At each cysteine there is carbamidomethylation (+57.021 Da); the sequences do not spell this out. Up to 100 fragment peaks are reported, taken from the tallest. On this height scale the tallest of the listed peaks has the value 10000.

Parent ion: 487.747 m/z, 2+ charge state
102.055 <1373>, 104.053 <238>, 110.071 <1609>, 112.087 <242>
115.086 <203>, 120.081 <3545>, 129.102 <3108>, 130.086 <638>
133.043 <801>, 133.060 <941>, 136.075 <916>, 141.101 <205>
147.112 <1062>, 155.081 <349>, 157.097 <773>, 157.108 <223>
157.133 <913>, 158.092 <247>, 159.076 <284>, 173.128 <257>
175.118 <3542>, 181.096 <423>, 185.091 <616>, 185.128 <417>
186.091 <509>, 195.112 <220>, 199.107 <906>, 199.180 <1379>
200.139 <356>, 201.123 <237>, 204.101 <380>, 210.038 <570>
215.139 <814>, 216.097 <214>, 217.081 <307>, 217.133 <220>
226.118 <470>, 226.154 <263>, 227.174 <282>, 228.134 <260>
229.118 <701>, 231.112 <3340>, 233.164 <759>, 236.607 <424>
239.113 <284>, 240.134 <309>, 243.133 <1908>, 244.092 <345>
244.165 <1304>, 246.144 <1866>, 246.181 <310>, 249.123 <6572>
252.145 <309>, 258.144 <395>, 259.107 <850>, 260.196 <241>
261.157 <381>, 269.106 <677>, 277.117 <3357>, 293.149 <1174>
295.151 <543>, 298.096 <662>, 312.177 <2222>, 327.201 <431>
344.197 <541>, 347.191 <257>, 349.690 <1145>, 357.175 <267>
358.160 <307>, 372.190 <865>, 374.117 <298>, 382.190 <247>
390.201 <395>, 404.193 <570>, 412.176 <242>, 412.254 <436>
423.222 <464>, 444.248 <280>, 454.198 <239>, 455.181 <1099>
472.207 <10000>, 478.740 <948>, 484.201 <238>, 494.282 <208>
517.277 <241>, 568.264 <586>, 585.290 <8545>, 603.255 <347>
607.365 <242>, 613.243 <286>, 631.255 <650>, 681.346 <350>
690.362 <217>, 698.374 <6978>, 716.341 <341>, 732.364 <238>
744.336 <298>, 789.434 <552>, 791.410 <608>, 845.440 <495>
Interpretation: EFLICHR
Assignment confidence: 99%
Modifications: only the fixed ones | Chemical formula: C43H67N13O11S | Share of listed intensity explained: 62% | Backbone bonds with an ion: 6 of 6 | Source protein: Uncharacterized protein LOC116296656 (LOC116296656, A0A6P8I6C6) | Protein positions: 43-49 | Measured neutral mass: 973.479 Da | Stretches of unproven order: none
Marked peaks: 102.06 (a1+); 110.07 (imm(H)); 112.09 (imm(R-NH3)); 120.08 (imm(F)); 133.04 (imm(C(cam))); 157.11 (y1-H2O+); 158.09 (y1-NH3+); 175.12 (y1+); 199.18 (internal LI-CO); 227.17 (internal LI); 233.16 (internal FL-CO); 249.12 (a2+); 259.11 (b2-H2O+); 261.16 (internal FL); 277.12 (b2+); 293.15 (y4++); 295.15 (y2-NH3+); 298.10 (internal CH); 312.18 (y2+); 349.69 (y5++); 372.19 (b3-H2O+); 390.20 (b3+); 423.22 (y6++); 454.20 (y3-H2O+); 455.18 (y3-NH3+); 472.21 (y3+); 478.74 (parent-H2O++); 568.26 (y4-NH3+); 585.29 (y4+); 681.35 (y5-NH3+); 698.37 (y5+); 845.44 (y6+)

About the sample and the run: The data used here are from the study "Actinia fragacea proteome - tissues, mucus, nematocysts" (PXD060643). The specimen is from Actinia fragacea. Experimental condition: extract: SDT buffer protein extract, trypsin digest. Cleavage enzyme: trypsin. The measurements used Q Exactive HF as the mass spectrometer and HCD for fragmentation.